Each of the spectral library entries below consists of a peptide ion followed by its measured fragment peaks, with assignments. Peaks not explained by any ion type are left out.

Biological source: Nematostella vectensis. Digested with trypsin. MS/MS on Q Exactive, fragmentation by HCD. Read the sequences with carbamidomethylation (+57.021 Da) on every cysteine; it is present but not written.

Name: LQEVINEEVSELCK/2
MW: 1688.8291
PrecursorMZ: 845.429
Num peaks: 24
129.103 44 y1-18
130.087 5 y1-17
133.043 10 Imm-C(cam)
147.113 16 y1
225.124 29 b2-17
242.151 100 b2
307.144 20 y2
339.167 7 internal QEV-18
357.179 16 internal QEV
371.194 65 b3
420.227 21 y3
453.241 10 b4-17
470.263 33 b4
549.272 7 y4
636.302 36 y5
724.858 44 y12^2
735.373 15 y6
864.427 23 y7
993.462 18 y8
1054.541 14 b9
1107.505 61 y9
1220.594 61 y10
1319.660 25 y11
1448.700 53 y12
Estimated confidence: 99%